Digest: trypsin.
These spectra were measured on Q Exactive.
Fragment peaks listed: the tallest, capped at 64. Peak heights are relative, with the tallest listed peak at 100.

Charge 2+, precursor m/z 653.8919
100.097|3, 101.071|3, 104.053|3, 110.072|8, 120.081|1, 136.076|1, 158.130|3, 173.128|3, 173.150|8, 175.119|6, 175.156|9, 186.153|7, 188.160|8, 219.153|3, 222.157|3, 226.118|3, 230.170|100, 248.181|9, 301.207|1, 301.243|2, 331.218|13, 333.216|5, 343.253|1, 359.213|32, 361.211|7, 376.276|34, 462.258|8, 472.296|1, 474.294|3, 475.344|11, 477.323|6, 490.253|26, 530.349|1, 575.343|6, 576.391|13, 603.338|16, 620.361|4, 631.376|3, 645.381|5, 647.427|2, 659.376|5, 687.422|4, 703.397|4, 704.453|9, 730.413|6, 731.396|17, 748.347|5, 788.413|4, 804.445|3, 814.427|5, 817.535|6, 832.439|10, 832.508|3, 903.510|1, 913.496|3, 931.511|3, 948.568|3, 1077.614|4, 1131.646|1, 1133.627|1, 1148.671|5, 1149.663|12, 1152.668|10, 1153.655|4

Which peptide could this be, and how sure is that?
{"[TMT6plex]-EMLQTVK[TMT6plex]": 0.99}

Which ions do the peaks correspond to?
immonium Q at 101.071, immonium M at 104.053, whole tag at 230.170, a1 at 331.218, b1 at 359.213, y1 at 376.276, a2 at 462.258, y2 at 475.344, b2 at 490.253, a3 at 575.343, y3 at 576.391, b3 at 603.338, p-NH3^2 at 645.381, y4-NH3 at 687.422, a4 at 703.397, y4 at 704.453, b4 at 731.396, a5 at 804.445, b5-H2O at 814.427, y5 at 817.535, b5 at 832.439, b6-H2O at 913.496, b6 at 931.511, y6 at 948.568

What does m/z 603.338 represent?
You are looking at b3 at m/z 603.338, which corresponds to the first 3 residues (EML), charge 1+.

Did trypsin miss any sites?
Missed sites: 0.

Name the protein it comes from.
Uncharacterized protein si:ch211-14a17.10 isoform X1 (si:ch211-14a17.10, A0AC58HQF3), residues 527 to 533.